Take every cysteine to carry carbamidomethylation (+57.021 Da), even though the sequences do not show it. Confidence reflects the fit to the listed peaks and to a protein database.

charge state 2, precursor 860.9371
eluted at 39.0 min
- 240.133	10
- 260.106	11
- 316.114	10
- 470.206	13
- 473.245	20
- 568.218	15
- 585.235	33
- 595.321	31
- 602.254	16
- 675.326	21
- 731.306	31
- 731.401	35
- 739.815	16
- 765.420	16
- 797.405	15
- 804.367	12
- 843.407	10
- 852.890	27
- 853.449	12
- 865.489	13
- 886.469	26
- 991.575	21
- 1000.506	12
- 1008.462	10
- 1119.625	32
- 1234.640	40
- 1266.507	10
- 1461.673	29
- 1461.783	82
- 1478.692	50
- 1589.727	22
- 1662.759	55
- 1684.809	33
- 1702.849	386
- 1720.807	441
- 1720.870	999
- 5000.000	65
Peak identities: 1720.870 (prec); 1461.783 (y13); 1234.640 (y11); 731.401 (y13^2); 585.235 (b5-NH3); 1119.625 (y10); 595.321 (y5); 731.306 (b6); 602.254 (b5); 765.420 (y7); 470.206 (b4-NH3); 260.106 (b2)
Peptide: QMNLDEKPAVYSVAR, 0.90
Modifications: none; Formula: C74H121N21O24S; Error: -1.0 ppm; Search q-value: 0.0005; Residues whose order the peaks leave open: Q1-M2, N3-L4, K7-P8, A9-V10, Y11-R15

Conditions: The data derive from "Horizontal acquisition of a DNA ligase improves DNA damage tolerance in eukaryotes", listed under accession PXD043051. The sample analysed here came from Adineta vaga. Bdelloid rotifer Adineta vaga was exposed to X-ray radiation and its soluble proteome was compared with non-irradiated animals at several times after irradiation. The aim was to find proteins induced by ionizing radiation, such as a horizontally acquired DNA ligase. Sample conditions: material: whole animal soluble protein extract. Proteins were cut into peptides with trypsin. The instrument used was timsTOF Pro.